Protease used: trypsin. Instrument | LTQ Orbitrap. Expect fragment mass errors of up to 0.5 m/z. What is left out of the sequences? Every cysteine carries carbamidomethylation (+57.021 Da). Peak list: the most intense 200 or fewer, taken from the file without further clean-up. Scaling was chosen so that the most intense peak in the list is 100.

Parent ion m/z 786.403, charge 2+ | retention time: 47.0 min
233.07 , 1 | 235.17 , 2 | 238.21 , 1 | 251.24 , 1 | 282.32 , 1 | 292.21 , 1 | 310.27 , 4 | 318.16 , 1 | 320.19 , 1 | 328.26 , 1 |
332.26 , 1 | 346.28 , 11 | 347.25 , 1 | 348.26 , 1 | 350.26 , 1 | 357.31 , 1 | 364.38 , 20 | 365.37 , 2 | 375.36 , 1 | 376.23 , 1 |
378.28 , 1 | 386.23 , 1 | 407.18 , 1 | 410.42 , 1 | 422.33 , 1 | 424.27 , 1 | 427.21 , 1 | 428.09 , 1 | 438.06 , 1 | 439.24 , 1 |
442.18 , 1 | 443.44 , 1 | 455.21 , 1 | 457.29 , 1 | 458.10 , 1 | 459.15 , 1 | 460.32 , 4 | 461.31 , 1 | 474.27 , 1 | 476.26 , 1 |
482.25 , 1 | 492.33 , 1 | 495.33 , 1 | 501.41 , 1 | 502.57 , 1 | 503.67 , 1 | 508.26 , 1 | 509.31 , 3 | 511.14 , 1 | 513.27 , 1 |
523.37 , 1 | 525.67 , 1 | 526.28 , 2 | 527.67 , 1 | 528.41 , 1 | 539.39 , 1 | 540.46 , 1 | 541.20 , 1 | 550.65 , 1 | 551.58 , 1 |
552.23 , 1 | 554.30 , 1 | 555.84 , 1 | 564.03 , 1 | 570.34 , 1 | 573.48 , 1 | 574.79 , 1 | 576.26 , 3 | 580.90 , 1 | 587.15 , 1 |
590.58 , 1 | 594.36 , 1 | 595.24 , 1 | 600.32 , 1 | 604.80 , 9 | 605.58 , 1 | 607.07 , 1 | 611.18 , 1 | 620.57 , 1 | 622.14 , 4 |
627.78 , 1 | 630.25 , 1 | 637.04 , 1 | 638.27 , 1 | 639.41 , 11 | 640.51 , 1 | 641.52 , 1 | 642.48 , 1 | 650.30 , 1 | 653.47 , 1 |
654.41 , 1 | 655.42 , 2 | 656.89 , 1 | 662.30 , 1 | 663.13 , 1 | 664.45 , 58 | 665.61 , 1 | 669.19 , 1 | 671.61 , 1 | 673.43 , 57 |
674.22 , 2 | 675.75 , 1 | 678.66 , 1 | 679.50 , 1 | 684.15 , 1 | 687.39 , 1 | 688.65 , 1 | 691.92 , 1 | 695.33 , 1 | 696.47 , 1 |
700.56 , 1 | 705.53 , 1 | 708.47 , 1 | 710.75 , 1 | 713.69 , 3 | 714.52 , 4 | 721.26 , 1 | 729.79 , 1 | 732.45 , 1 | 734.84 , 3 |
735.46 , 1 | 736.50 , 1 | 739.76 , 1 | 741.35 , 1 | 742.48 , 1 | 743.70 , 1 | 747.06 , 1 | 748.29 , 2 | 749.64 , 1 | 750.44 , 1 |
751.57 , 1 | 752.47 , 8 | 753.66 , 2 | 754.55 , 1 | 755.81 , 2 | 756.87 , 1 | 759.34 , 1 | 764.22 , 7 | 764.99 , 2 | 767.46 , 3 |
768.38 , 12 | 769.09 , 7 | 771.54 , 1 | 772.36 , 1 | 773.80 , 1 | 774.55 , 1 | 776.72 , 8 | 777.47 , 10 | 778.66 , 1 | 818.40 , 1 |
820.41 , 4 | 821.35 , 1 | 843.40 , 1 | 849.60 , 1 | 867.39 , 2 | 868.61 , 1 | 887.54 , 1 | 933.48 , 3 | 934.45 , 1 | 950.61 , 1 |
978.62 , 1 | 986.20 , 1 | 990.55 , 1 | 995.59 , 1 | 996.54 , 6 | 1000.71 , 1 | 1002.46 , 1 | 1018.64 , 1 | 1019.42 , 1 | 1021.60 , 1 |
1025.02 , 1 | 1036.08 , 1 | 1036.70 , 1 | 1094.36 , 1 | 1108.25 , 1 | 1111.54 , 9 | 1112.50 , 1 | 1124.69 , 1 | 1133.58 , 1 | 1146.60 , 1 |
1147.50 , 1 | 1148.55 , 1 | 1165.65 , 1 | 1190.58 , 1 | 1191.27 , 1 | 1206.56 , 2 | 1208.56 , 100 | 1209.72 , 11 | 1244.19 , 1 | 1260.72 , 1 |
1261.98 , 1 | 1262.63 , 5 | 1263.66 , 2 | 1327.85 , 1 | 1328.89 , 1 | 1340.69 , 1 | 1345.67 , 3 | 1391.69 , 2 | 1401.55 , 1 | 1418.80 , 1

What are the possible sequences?
LIHPDEDISLEER(+6)
Est. probability: 0.99
Also possible: n/a

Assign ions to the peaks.
y2 at 310.27, b3-H2O at 346.28, b3 at 364.38, b3 iso1 at 365.37, b5 at 576.26, y10++ at 604.80, y5 at 639.41, y5 iso1 at 640.51, y11-H2O++ at 664.45, y11++ at 673.43, y6 at 752.47, y6 iso1 at 753.66, precursor-H2O++ at 777.47, b7 at 820.41, b7 iso1 at 821.35, y7 at 867.39, b8 at 933.48, b8 iso1 at 934.45, y8 at 996.54, y9 at 1111.54, y9 iso1 at 1112.50, y10 at 1208.56, y10 iso1 at 1209.72, b11 at 1262.63, b11 iso1 at 1263.66, y11 at 1345.67